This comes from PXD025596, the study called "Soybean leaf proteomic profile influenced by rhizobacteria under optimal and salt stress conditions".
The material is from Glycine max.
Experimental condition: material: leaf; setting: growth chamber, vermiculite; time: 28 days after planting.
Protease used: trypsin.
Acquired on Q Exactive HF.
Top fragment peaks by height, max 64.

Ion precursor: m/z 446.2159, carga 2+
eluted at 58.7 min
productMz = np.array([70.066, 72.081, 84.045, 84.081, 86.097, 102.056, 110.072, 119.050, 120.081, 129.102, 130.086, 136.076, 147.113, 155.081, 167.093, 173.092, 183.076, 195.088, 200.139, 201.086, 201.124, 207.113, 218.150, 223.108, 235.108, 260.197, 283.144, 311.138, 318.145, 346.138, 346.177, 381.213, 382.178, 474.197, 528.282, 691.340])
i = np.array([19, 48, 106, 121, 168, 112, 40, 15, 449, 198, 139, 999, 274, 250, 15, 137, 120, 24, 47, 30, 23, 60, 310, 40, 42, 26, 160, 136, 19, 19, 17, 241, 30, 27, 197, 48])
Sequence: EAYFYAK
How sure: 99%
Mods: none; Elemental formula: C44H58N8O12; Calculated mass: 890.4174 Da; Matched intensity: 85%; Backbone bonds with an ion: 5 of 6; Measured neutral mass: 890.417 Da; Stretches of unproven order: E1-A2
Identified fragments: 136.08 immonium Y, 120.08 immonium F, 218.15 y2, 147.11 y1, 381.21 y3, 129.10 y1-18, 528.28 y4, 283.14 internal YF-28, 130.09 y1-17, 173.09 a2, 311.14 internal YF, 84.08 immonium K-17, 183.08 b2-18, 102.06 a1, 84.05 immonium E-18, 207.11 internal AY-28, 691.34 y5, 200.14 y2-18, 235.11 internal AY, 201.09 b2, 382.18 internal AYF, 201.12 y2-17, 346.14 b3-18, 346.18 y5^2